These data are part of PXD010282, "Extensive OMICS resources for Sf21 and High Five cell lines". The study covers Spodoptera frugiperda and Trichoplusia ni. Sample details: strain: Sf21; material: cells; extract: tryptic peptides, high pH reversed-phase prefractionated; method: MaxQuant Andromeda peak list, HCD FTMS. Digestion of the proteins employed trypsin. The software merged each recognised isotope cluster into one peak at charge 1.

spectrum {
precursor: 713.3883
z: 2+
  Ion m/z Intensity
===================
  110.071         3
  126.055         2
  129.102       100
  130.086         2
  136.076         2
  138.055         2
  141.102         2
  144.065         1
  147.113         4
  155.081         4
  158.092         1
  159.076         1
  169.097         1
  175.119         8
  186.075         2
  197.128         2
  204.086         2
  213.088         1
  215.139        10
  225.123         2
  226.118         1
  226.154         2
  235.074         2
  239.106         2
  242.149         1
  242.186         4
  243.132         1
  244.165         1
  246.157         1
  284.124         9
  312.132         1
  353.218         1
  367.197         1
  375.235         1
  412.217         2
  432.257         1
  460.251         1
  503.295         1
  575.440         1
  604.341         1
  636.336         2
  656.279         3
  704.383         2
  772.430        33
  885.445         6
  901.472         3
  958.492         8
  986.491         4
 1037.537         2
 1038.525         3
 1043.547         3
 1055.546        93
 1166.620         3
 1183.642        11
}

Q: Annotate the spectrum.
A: y1 175.12 | y2 246.16 | y4 432.26 | y5 503.30 | y6 604.34 | y8 772.43 | y9 901.47 | y10 958.49 | y11 1055.55 | y12 1183.64 | b2 243.13 | y1-NH3 158.09 | y11-H2O 1037.54 | y11-NH3 1038.53 | y12-NH3 1166.62 | b2-H2O 225.12 | b3-H2O 353.22 | b6-H2O 636.34 | b7-H2O++ 367.20 | a2 215.14 | precursor-H2O++ 704.38 | PA-CO internal 141.10 | PG internal 155.08 | AS internal 159.08 | PA internal 169.10 | KP internal 226.15 | LK internal 242.19 | PGE internal 284.12 | KPGE internal 412.22

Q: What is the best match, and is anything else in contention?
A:
- ELKPGEPATASVAR	confident

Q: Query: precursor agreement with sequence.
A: From the calculated m/z, 713.3884, an error of -0.2 ppm follows.